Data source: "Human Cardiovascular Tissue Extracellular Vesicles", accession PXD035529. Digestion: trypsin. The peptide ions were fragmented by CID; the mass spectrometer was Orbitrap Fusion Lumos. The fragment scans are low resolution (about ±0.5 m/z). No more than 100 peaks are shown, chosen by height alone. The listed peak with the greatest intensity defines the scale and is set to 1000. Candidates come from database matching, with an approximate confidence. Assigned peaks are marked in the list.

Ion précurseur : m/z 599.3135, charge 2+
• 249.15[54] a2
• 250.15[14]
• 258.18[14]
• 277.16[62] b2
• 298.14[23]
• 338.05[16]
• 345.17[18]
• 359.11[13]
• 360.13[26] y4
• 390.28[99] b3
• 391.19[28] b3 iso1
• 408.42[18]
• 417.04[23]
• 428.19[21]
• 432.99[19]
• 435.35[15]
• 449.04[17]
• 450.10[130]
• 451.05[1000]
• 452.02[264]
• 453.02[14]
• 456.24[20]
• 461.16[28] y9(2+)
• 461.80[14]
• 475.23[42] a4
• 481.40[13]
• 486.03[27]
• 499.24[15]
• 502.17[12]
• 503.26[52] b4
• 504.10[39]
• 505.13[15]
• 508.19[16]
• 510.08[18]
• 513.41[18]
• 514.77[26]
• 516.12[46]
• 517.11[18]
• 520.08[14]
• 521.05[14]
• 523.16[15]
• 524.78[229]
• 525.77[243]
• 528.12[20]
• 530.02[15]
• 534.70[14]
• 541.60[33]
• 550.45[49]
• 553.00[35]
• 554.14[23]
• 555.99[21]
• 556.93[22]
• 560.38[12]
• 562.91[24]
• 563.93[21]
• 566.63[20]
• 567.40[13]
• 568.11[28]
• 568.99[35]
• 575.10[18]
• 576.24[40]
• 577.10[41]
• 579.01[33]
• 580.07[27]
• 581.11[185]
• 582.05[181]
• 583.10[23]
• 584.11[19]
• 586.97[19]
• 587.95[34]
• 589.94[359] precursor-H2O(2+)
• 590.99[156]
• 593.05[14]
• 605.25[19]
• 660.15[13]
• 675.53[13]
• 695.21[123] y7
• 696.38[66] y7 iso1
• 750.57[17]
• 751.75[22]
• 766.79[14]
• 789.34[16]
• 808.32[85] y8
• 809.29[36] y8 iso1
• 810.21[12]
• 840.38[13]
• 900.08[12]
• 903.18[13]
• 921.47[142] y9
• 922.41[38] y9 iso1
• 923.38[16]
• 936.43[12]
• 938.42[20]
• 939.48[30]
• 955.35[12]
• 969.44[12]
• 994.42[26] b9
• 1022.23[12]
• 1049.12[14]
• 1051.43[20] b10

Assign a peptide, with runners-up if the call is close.
YIIIGDM[+31.9898]GVGK (90%)

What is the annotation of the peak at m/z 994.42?
For m/z 994.42, the assignment is b9: the first 9 residues (YIIIGDMGV), charge 1+.